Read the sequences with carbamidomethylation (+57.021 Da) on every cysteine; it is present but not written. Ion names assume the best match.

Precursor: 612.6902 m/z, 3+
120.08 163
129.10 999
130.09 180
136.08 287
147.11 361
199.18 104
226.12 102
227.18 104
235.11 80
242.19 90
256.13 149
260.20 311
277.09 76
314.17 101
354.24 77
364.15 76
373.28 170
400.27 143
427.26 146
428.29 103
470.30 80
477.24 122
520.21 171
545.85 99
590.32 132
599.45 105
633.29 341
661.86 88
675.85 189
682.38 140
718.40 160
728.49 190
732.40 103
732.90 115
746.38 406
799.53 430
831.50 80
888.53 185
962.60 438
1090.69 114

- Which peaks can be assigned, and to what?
  147.11 y1; 260.20 y2; 373.28 y3; 599.45 y5; 728.49 y6; 799.53 y7; 400.27 y7²⁺; 962.60 y8; 1090.69 y9; 545.85 y9²⁺; 277.09 b2; 520.21 b4; 633.29 b5; 746.38 b6; 675.85 b11²⁺; 732.40 b12²⁺; 129.10 y1-H2O; 130.09 y1-NH3; 242.19 y2-H2O; 682.38 b6-CH4SO; 199.18 int. LI-CO; 227.18 int. LI; 235.11 int. YA; 314.17 int. AEL; 364.15 int. YAE; 427.26 int. AELI; 470.30 int. KDLI; 477.24 int. YAEL; 136.08 imm(Y); 732.90 b12²⁺+i

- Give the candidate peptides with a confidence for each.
  M(ox)EKDLIKYAELIILK
Chance of being right: 99%

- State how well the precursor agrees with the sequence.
  Taking 612.6899 as the calculated m/z, the error equals +0.5 ppm.